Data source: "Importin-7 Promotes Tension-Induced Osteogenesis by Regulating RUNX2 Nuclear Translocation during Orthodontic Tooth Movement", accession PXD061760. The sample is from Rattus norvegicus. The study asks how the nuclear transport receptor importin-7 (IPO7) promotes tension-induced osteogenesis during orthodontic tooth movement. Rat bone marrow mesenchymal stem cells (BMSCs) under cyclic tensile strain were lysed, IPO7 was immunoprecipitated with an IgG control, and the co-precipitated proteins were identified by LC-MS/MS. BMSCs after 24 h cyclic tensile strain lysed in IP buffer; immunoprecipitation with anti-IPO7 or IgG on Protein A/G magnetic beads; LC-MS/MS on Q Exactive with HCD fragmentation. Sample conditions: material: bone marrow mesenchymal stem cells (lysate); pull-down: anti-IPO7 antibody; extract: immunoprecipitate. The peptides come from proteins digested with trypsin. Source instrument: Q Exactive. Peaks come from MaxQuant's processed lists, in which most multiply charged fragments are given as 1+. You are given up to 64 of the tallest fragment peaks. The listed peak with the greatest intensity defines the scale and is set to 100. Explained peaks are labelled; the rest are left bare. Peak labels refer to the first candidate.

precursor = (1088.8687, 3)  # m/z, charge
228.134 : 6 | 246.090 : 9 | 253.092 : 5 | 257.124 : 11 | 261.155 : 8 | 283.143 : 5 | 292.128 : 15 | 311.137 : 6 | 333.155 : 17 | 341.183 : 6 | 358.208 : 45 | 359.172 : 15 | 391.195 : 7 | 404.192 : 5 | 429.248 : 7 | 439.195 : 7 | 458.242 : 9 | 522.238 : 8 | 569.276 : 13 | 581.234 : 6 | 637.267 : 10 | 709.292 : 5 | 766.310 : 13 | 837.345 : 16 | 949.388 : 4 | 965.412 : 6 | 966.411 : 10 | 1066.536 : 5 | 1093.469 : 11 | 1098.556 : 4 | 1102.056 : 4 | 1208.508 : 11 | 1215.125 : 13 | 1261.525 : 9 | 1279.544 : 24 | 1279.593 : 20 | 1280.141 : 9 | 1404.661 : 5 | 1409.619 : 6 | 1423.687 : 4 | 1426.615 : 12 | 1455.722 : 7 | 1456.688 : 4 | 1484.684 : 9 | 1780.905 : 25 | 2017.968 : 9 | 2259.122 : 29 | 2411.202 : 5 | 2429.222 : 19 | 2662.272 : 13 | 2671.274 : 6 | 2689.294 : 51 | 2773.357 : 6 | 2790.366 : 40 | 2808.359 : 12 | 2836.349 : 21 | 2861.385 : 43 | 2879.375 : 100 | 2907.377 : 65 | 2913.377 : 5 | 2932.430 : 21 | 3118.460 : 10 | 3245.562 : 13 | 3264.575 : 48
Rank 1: no confident match
Precursor neutral mass: 3263.584 Da